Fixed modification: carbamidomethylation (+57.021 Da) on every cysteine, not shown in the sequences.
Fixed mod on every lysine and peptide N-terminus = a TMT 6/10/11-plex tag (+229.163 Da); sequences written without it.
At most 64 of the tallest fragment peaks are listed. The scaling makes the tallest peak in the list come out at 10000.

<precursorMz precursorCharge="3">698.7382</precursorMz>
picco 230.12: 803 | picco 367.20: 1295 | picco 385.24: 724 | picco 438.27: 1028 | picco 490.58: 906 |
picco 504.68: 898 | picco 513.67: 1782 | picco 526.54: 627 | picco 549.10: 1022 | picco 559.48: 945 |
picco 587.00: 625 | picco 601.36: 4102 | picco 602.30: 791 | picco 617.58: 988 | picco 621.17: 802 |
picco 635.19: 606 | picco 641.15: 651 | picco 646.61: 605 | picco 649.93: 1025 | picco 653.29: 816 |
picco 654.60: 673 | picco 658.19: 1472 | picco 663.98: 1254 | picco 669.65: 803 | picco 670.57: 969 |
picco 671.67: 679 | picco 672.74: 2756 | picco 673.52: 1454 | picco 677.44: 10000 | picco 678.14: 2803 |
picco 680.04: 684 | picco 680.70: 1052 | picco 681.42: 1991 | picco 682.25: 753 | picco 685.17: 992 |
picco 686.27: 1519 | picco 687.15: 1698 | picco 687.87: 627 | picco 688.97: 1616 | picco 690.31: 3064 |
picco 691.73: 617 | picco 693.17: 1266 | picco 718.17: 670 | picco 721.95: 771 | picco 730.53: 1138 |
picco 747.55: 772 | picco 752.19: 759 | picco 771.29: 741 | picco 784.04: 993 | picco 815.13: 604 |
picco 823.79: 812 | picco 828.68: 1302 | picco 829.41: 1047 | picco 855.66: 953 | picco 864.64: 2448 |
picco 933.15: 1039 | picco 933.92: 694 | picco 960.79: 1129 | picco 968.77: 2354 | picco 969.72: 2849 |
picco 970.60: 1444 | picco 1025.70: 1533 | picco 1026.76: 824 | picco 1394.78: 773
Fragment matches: 385.24 = y3; 1025.70 = y6; 513.67 = y6^2+; 549.10 = y7^2+; 1394.78 = y10; 747.55 = y11^2+; 829.41 = y12^2+; 864.64 = y13^2+; 367.20 = b1; 438.27 = b2; 601.36 = b3; 960.79 = b13^2+; 688.97 = y10-H2O^2+; 526.54 = b8-H2O^2+; 855.66 = b11^2+ or y13-H2O^2+; 602.30 = b3 13C; 1026.76 = y6 13C
Candidate: HAYVPNSAPWKPIR (0.99)
Molecular formula: C93[13C]8H154N24[15N]2O22 | Precursor mass error: -0.6 ppm | Explained intensity: 26% | Backbone bonds with an ion: 8 of 13 | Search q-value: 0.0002 | Protein's organism: Homo sapiens | Residues the ladder does not order: P5-S7, P9-K11, P12-I13

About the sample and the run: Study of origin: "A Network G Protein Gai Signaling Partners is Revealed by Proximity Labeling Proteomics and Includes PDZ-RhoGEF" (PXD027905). organism=Homo sapiens. The enzyme used for digestion was trypsin. Data were collected with CID fragmentation on Orbitrap Fusion. Fragment m/z values are accurate only to about 0.5.